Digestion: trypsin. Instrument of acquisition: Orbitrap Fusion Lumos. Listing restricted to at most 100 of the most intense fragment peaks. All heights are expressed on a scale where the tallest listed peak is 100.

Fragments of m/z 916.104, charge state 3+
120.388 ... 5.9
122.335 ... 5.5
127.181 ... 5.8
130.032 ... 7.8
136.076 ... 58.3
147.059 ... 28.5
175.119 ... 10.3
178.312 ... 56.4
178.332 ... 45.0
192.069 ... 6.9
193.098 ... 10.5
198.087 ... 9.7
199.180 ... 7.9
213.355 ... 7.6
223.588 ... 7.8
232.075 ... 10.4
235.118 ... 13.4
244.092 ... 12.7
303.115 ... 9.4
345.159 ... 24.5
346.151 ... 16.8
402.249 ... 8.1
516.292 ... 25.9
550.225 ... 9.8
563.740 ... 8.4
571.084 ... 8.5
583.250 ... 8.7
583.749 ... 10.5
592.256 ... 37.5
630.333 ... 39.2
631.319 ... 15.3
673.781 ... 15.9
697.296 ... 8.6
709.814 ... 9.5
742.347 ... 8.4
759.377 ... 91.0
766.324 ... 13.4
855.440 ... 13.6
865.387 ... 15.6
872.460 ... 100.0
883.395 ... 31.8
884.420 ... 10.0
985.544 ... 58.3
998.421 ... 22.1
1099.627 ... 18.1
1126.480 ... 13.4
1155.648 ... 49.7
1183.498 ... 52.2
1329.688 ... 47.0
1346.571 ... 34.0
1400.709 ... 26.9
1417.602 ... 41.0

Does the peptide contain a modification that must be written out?
Yes, record propionamide on C14.

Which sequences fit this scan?
HPEGEFSVDQGYAC[+71.0371]GLLLENGGNLR [very high]

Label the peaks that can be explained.
136.076 imm Y, 175.119 y1+, 232.075 int. C[+71.0371]G, 235.118 b2+, 244.092 int. DQ, 303.115 int. AC[+71.0371]G, 345.159 int. C[+71.0371]GL, 346.151 b3-H2O+, 402.249 y3+, 516.292 y5+, 550.225 b5+, 563.740 b10++, 583.250 b11-H2O++, 583.749 b11-NH3++, 592.256 b11++, 630.333 y6+, 673.781 b12++, 697.296 b6+, 742.347 y7-NH3+, 759.377 y7+, 766.324 b7-H2O+, 855.440 y8-NH3+, 865.387 b8-H2O+, 872.460 y8+, 883.395 b8+, 985.544 y9+, 998.421 b9+, 1126.480 b10+, 1155.648 y11+, 1183.498 b11+, 1329.688 y12+, 1346.571 b12+, 1400.709 y13+, 1417.602 b13+